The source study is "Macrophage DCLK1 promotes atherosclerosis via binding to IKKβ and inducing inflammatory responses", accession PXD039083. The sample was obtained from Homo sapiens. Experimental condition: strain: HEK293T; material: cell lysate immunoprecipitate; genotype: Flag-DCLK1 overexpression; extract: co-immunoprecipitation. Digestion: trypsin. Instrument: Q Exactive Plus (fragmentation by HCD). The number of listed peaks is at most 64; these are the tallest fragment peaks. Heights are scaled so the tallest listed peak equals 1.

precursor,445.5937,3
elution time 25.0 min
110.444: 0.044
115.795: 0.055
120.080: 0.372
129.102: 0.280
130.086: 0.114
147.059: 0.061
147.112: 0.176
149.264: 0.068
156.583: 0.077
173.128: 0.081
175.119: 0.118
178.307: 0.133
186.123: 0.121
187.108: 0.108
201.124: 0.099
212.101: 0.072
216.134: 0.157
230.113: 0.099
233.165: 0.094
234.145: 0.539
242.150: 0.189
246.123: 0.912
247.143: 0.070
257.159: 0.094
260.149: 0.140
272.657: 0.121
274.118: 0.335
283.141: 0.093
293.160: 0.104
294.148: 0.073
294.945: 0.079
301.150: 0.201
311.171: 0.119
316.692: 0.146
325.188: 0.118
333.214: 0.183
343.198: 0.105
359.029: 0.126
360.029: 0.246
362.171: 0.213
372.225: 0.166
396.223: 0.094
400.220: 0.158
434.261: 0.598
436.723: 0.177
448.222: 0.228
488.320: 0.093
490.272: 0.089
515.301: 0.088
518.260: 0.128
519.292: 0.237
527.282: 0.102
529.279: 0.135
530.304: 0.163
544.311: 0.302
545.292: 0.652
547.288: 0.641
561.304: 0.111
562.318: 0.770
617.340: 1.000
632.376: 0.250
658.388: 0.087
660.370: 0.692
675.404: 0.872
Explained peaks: 147.112 [y1 +K], 234.145 [y2 +S], 333.214 [y3 +V], 434.261 [y4 +T], 562.318 [y5 +Q], 675.404 [y6 +I], 186.123 [b2 +GK], 301.150 [b3 +D], 400.220 [b4 +V], 547.288 [b5 +F], 660.370 [b6 +I], 129.102 [y1-H2O], 130.086 [y1-NH3], 216.134 [y2-H2O], 544.311 [y5-H2O], 545.292 [y5-NH3], 272.657 [y5-H2O++], 283.141 [b3-H2O], 529.279 [b5-H2O], 372.225 [a4], 519.292 [a5], 632.376 [a6], 173.128 [int. TV-CO], 187.108 [int. VS], 201.124 [int. TV], 212.101 [int. QT-H2O], 230.113 [int. QT], 242.150 [int. IQ], 247.143 [int. VF], 343.198 [int. KDV], 362.171 [int. DVF], 120.080 [immonium F]
Best match: GKDVFIIQTVSK
Match confidence: 0.99
Mods: none | Matched intensity: 62% | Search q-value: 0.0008 | Organism: Homo sapiens | Observed mass: 1333.759 Da | Residues the ladder does not order: G1-K2